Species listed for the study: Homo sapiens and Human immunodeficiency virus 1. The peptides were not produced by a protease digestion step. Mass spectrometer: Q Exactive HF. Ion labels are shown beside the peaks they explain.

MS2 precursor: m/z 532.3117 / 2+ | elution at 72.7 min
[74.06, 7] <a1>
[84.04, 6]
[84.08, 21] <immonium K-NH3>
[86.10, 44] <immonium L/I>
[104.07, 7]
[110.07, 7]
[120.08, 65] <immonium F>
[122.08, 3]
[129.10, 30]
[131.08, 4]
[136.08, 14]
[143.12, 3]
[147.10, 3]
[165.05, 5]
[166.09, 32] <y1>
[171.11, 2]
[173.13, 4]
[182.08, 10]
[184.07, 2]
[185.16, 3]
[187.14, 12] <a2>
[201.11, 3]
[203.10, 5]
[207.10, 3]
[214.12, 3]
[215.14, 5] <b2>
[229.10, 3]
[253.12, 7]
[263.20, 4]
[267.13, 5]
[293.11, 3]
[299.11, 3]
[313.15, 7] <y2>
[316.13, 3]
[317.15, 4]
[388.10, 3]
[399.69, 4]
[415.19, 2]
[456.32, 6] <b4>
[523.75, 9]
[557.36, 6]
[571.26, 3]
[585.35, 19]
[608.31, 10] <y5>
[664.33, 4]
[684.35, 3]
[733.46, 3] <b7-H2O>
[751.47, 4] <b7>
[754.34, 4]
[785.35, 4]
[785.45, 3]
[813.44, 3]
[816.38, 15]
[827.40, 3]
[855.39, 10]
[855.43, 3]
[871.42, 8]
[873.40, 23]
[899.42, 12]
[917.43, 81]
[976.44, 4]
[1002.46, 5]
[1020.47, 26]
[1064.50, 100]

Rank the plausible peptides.
TLKLPPTFF - strong

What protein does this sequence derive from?
E3 SUMO-protein ligase RanBP2 (RANBP2, P49792, Homo sapiens), residues 2728 to 2736.

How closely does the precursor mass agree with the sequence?
Calc. m/z 532.3130, error -2.4 ppm.

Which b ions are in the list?
b2, b4 and b7.